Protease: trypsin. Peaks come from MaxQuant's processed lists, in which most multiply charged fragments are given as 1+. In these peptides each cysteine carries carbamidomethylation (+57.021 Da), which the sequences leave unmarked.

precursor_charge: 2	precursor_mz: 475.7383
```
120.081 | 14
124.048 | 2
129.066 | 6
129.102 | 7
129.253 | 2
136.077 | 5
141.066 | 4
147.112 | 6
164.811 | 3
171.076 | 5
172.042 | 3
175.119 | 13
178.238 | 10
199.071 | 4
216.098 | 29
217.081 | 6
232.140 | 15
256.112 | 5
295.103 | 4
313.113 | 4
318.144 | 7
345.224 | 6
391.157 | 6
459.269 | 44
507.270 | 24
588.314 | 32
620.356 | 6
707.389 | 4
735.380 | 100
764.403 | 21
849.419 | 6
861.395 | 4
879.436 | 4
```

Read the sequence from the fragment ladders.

The precursor sits at m/z 475.7383 with charge 2+, so the neutral mass is 949.462 Da.

y series (read from the C-terminus; start 19.018, water plus a proton):
y1 175.119: +156.101 = R
y2 232.140: +57.021 = G
y3 345.224: +113.084 = L/I
y4 459.269: +114.045 = N
y5 588.314: +129.045 = E
y6 735.380: +147.066 = F
y7 849.419: +114.039 = N
Difference between MH+ and the last y ion: 101.05 = T

Calculated mass 949.462 Da; matched peptide TNFENIGR. Caveat: nothing in these steps tells L from I.

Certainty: 0.99
Matched peaks: 735.38 y6, 459.27 y4, 588.31 y5, 216.10 b2, 232.14 y2, 120.08 imm F, 175.12 y1, 849.42 y7, 345.22 y3, 199.07 b2-17